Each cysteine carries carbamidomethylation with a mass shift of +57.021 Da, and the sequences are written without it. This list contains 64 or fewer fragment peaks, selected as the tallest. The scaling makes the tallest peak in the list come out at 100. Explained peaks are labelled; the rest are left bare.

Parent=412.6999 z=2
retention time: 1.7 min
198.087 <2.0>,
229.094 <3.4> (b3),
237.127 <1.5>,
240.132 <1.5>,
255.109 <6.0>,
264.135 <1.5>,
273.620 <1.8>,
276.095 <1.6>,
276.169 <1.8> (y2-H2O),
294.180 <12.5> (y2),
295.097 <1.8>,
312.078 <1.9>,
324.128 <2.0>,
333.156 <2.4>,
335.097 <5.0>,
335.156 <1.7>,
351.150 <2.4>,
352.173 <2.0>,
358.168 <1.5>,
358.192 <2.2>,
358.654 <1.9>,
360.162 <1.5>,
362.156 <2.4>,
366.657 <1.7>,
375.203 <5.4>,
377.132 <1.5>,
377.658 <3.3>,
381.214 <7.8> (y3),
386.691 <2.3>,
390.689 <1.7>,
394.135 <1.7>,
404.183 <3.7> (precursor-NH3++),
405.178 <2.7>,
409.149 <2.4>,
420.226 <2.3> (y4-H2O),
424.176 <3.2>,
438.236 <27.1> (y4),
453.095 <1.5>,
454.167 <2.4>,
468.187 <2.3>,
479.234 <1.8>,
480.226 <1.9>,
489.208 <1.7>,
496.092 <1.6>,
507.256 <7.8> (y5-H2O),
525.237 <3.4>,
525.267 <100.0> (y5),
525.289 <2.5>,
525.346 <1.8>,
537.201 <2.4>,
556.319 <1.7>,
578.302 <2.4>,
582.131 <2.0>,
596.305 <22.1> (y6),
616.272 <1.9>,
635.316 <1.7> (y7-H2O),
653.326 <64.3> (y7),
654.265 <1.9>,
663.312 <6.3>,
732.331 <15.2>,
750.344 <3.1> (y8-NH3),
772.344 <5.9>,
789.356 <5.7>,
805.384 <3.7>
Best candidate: GNGASGSFK
ID confidence: almost certain
Not ruled out: nothing close
Calculated mass: 823.3824 Da | Precursor mass error: +3.4 ppm | Share of listed intensity explained: 65% | Backbone bonds with an ion: 6 of 8 | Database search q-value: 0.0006 | Precursor neutral mass: 823.385 Da | Residues the ladder does not order: G1-N2, F8-K9

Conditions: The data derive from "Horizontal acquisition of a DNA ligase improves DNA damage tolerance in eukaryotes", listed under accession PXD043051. The specimen is from Adineta vaga. Experimental condition: material: whole animal soluble protein extract. The proteins were cleaved with trypsin. The data come from timsTOF Pro.